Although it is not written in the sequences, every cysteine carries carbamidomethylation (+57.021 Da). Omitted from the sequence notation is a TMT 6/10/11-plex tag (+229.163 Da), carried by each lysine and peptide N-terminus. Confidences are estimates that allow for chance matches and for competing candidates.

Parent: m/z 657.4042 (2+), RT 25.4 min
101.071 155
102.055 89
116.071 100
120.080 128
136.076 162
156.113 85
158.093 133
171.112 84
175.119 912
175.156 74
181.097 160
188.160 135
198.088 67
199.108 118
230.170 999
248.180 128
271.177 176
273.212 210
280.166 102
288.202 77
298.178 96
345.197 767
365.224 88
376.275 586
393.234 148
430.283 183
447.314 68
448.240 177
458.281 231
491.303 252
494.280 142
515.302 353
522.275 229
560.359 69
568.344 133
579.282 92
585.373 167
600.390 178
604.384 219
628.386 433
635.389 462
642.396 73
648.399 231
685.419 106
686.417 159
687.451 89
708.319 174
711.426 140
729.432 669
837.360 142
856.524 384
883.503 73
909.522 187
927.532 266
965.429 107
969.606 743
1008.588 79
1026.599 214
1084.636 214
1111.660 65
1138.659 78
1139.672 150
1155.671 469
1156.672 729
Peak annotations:
- y1 +R, 175.119
- y2 +I, 288.202
- y5 +PTV, 585.373
- y6 +T, 686.417
- y8 +GI, 856.524
- y9 +L, 969.606
- b1 +D, 345.197
- b2 +L, 458.281
- b3 +G, 515.302
- b4 +I, 628.386
- b5 +T, 729.432
- b7 +PT, 927.532
- b8 +V, 1026.599
- y1-NH3, 158.093
- y2-NH3, 271.177
- y5-NH3, 568.344
- b5-H2O, 711.426
- b7-H2O, 909.522
- b8-H2O, 1008.588
- a2, 430.283
- a4, 600.390
- p-H2O++, 648.399
- int(LG), 171.112
- int(TP-H2O), 181.097
- int(TP), 199.108
- int(PTV-H2O), 280.166
- int(PTV), 298.178
- cleaved tag, 230.170
Rank 1: DLGITPTVIR (prob. 99%)
Intensity explained: 57% | Backbone bonds with an ion: 8 of 9 | Species: Gallus gallus | Measured neutral mass: 1312.794 Da | Order taken from the database: P6-T7

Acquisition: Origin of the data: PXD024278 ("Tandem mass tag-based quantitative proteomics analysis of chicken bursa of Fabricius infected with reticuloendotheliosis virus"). Taxon: Gallus gallus. The study examines how reticuloendotheliosis virus infection changes the proteome of the chicken bursa of Fabricius over time. Uninfected control chickens were compared with chickens 7, 14, 21 and 28 days after intraperitoneal infection, three chickens per group, using TMT labelling with all groups pooled in each multiplexed set. Recorded for this sample: strain: specific-pathogen-free chicken; material: bursa of Fabricius; fraction: 8. Cleavage enzyme: trypsin. Instrument: Q Exactive Plus; fragmentation: HCD.